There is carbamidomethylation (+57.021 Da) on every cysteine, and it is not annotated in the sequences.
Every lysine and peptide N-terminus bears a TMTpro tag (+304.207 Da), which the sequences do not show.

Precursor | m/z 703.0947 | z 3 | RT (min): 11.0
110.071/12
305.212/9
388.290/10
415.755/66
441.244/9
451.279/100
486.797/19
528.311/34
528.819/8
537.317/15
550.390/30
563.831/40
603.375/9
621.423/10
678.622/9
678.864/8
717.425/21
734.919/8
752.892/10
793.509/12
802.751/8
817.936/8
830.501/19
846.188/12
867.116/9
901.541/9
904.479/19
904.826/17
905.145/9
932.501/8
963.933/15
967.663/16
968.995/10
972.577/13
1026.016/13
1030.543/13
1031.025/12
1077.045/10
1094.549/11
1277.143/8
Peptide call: QGLNLAATAAVTAAVK
Confidence in the match: 0.99
Could also be: none found
Modifications: only the fixed ones; Molecular formula: C81[13C]14H165N21[15N]4O27; Monoisotopic mass: 2106.2658 Da; Precursor mass error: -1.7 ppm; Matched intensity: 20%; Species: Homo sapiens
Marked peaks: 550.390 (y_2); 621.423 (y_3); 793.509 (y_5); 603.375 (b_3); 717.425 (b_4); 830.501 (b_5); 901.541 (b_6); 972.577 (b_7); 305.212 (cleaved tag)

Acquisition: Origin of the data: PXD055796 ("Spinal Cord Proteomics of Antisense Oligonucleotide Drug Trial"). The specimen is from Homo sapiens. The sample: run type: fraction series; material: spinal cord tissue; extract: high-pH reversed-phase peptide fraction; fraction: 25. Enzyme: trypsin. Note that the data were acquired on Orbitrap Astral with HCD fragmentation.